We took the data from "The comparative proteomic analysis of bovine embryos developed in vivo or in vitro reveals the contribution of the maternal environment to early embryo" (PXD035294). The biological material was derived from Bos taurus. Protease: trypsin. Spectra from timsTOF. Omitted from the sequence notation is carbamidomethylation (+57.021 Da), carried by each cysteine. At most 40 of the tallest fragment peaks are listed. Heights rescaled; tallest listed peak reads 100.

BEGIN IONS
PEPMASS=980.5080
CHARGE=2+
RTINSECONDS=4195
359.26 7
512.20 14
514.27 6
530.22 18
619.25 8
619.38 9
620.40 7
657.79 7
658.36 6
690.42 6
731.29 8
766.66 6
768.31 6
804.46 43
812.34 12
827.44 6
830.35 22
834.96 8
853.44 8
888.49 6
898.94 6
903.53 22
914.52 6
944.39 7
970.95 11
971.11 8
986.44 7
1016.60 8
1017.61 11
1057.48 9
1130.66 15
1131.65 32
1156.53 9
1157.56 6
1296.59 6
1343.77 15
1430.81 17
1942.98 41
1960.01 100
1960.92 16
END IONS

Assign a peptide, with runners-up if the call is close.
DASQQSNVNLVNAM[Oxidation]LLVK (prob. 99%)

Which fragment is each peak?
precursor	1960.01
y7	804.46
b8	830.35
y8	903.53
b5	530.22
y13	1430.81
y10	1130.66
y12	1343.77
b5-H2O	512.20
b8-H2O	812.34
y5	619.38
b10	1057.48
b11	1156.53
y15-H2O++	834.96
b7	731.29
y9	1016.60
y3	359.26
b9	944.39
y6	690.42

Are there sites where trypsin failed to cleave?
The peptide contains none.

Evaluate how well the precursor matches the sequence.
Calculated m/z 980.5120 implies an error of -4.1 ppm.